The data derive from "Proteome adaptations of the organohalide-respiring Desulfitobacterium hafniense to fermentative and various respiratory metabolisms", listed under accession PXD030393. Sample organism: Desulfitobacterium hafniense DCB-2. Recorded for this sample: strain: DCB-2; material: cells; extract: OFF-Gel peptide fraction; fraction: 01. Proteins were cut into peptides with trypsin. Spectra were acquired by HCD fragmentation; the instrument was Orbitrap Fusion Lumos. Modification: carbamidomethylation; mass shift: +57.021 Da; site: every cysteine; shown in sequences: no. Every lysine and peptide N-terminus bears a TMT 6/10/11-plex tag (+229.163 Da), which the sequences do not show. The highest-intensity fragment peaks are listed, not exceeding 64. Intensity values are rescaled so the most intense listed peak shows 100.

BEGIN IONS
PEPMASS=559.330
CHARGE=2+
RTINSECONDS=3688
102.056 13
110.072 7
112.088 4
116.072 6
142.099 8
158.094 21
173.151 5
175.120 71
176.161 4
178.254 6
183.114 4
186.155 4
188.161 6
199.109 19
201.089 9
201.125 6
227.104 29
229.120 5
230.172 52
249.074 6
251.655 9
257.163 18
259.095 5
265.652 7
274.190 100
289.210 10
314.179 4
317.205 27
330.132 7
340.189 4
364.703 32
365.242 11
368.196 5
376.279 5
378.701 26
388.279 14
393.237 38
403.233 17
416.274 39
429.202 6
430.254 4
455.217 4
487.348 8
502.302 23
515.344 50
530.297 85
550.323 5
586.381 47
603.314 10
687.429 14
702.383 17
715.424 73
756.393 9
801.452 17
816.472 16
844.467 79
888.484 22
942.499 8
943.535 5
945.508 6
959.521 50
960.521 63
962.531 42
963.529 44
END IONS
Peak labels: y1 +R (175.12) | y2 +V (274.19) | y3 +E (403.23) | y5 +AE (603.31) | y6 +V (702.38) | y7 +V (801.45) | b1 +S (317.21) | b2 +V (416.27) | b3 +V (515.34) | b4 +A (586.38) | b5 +E (715.42) | b6 +E (844.47) | b7 +V (943.54) | y1-NH3 (158.09) | y2-NH3 (257.16) | a1 (289.21) | a2 (388.28) | a3 (487.35) | a5 (687.43) | a6 (816.47) | prec-H2O(2+) (550.32) | AE internal (201.09) | EV-CO internal (201.13) | EV internal (229.12) | EE internal (259.10) | AEE internal (330.13) | VAEE internal (429.20) | immonium E (102.06) | immonium R-NH3 (112.09) | whole tag (230.17)
Candidates, best first:
1) SVVAEEVR - 99%
Modifications: only the fixed ones | Formula: C45[13C]4H85N12[15N]O16 | Theoretical neutral mass: 1116.6342 Da | Bonds covered: 7 of 7 | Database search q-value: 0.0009 | Precursor neutral mass: 1116.645 Da | Peptide ends: one end was not made by the enzyme | Order taken from the database: none